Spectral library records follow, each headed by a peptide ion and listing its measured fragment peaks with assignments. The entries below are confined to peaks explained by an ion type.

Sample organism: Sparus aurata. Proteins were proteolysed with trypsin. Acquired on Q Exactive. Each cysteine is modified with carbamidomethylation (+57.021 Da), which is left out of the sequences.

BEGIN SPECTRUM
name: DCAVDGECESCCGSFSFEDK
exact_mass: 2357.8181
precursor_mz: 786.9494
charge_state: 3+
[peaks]
1323.489 23 y11
1236.460 26 y10
1076.426 51 y9
916.398 67 y8
859.376 24 y7
772.345 24 y6
625.278 42 y5
538.248 37 y4
446.167 34 b4
391.179 19 y3
373.169 45 y3-H2O
347.099 100 b3
290.078 31 internal-EC
276.063 36 b2
262.137 44 y2
248.068 17 a2
END SPECTRUM
Match confidence: 99%

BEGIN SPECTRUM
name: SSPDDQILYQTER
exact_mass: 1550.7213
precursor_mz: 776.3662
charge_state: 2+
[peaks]
1377.657 14 y11
1280.605 23 y10
1165.579 24 y9
1050.554 17 y8
1033.527 6 y8-NH3
922.494 44 y7
809.411 100 y6
696.328 62 y5
689.332 32 y11²⁺
682.340 6 internal-PDDQIL
680.824 8 y11-NH3²⁺
680.329 7 y11-H2O²⁺
569.252 23 internal-PDDQI
533.266 23 y4
456.170 43 internal-PDDQ
405.207 16 y3
328.112 37 internal-PDD
304.160 7 y2
244.092 10 internal-DQ
213.086 34 internal-PD
185.091 13 internal-SP
175.118 19 y1
175.071 7 b2
147.076 15 a2
136.075 7 Imm-Y
END SPECTRUM
Match confidence: 99%

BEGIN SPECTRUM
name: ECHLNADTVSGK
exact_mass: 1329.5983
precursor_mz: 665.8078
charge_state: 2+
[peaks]
1041.533 25 y10
1022.429 12 b9-H2O
941.369 12 b8
923.362 16 b8-H2O
904.469 48 y9
822.314 15 b7-H2O
791.386 67 y8
677.345 20 y7
656.800 56 parent-H2O²⁺
636.253 14 b5-H2O
606.307 14 y6
601.283 15 y11²⁺
540.221 15 b4
521.269 75 y10²⁺
491.281 31 y5
427.138 57 b3
409.128 49 b3-H2O
390.233 18 y4
291.165 100 y3
251.150 16 internal-HL
223.155 12 internal-HL-CO
204.134 58 y2
186.123 21 y2-H2O
147.112 52 y1
130.086 30 y1-NH3
129.102 65 y1-H2O
110.071 81 Imm-H
102.055 13 a1
END SPECTRUM
Match confidence: 99%

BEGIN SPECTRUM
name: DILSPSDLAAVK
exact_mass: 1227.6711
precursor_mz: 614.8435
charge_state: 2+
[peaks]
1000.560 6 y10
887.480 19 y9
800.449 20 y8
703.393 5 y7
555.274 17 internal-PSDLAA
501.337 7 y5
484.235 4 internal-PSDLA
400.728 16 y8²⁺
388.253 7 y4
385.208 7 internal-LSPS
342.201 12 b3
317.217 6 y3
300.118 9 internal-PSD
246.181 4 y2
229.117 35 b2
201.123 100 a2
147.112 11 y1
86.097 41 Imm-L/I
END SPECTRUM
Match confidence: 99%

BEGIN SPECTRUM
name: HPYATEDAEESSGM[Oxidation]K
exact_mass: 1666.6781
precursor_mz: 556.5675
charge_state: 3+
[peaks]
1014.428 31 b9
885.377 52 b8
867.372 38 b8-H2O
814.338 61 b7
796.329 90 b7-H2O
719.324 40 y7-CH4SO
699.311 44 b6
654.281 73 y6
650.259 32 b12-H2O²⁺
590.281 83 y6-CH4SO
552.262 31 b5-H2O
525.237 100 y5
469.222 36 b4
461.238 77 y5-CH4SO
438.204 42 y4
380.174 100 b3-H2O
374.207 29 y4-CH4SO
235.120 79 b2
230.151 27 y2-CH4SO
201.088 36 internal-AE
147.114 44 y1
129.103 98 y1-H2O
END SPECTRUM
Match confidence: 99%